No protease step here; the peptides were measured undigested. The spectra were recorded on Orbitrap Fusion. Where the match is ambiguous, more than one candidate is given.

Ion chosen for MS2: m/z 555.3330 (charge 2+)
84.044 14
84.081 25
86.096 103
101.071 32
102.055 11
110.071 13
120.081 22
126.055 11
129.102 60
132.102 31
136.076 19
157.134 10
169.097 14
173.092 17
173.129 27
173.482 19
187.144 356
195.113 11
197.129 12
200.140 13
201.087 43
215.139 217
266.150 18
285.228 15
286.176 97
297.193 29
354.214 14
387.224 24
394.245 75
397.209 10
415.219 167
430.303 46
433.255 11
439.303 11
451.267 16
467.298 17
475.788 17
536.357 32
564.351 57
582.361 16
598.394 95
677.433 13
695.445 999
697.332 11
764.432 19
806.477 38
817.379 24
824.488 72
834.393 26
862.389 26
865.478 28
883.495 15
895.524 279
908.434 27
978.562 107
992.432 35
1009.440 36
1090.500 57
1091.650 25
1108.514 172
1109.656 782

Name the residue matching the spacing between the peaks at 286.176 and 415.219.
Gap: 129.043 | Match: glutamate (E) | Residue mass: 129.043

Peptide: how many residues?
The peptide is 11 residues long.

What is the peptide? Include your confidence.
TLAEPPAKGLL, secure, 99%

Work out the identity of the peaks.
84.04 Imm-E-H2O; 84.08 Imm-K-NH3; 86.10 Imm-L/I; 102.06 Imm-E; 132.10 y1; 169.10 int PA; 173.09 int AE-CO; 187.14 a2; 195.11 int PP; 197.13 b2-H2O; 200.14 int AK; 201.09 int AE; 215.14 b2; 266.15 int PPA; 286.18 b3; 297.19 int PAK; 354.21 int PAKG; 387.22 a4; 394.25 int PPAK; 397.21 b4-H2O; 415.22 b4; 430.30 y4; 451.27 int PPAKG; 467.30 int PAKGL; 564.35 int PPAKGL; 598.39 y6; 695.45 y7; 806.48 y8-H2O; 824.49 y8; 865.48 b9; 895.52 y9; 978.56 b10; 1109.66 parent

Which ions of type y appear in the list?
y1, y4, y6, y7, y8 and y9.

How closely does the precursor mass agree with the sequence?
The calculated m/z comes out at 555.3319, for an error of +2.0 ppm.

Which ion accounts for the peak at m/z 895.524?
The ion y9 gives the peak at m/z 895.524; it corresponds to the last 9 residues (AEPPAKGLL), charge 1+.